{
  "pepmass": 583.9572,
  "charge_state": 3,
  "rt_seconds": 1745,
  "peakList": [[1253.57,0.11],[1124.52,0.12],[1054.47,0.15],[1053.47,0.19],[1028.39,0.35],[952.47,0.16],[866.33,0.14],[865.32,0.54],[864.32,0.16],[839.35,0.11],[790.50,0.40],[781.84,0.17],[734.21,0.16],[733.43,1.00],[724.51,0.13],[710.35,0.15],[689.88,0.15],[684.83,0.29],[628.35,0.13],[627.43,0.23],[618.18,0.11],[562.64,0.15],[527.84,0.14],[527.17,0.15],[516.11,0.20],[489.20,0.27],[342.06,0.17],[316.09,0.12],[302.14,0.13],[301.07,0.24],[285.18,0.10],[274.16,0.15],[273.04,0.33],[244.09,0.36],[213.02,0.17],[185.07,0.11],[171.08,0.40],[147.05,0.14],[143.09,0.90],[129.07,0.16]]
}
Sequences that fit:
1. AVNPDEATNQYRFPK (0.99)
Modifications: none | Share of listed intensity explained: 61% | Backbone bonds with an ion: 10 of 14 | Source protein: TRPM8 channel-associated factor homolog (LOC108711268, A0A1L8GZZ1) | Organism: Xenopus laevis | Measured neutral mass: 1748.850 Da | Residues whose order the peaks leave open: A1-V2, N9-Q10, Y11-F13
Peak labels: y1 147.05; y2 244.09; y5 710.35; y7 952.47; y8 1053.47; y9 1124.52; y9 2+ 562.64; y10 1253.57; y10 2+ 627.43; y11 2+ 684.83; y12 2+ 733.43; y12 3+ 489.20; y13 2+ 790.50; b2 171.08; b3 285.18; y1-H2O 129.07; y12-H2O 2+ 724.51; a2 143.09; y8 2+ or y13 3+ 527.17; y13-NH3 2+ or y13-H2O 2+ 781.84; y8 M+1 1054.47

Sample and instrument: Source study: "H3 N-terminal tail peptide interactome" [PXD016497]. The sample under study is from Xenopus laevis. Experimental condition: material: egg extract; extract: biotinylated H3.3 N-terminal tail peptide pull-down, streptavidin beads. Enzyme used for proteolysis: trypsin. Instrument: Orbitrap Fusion (fragmentation by HCD). Fragment tolerance: 0.5 m/z.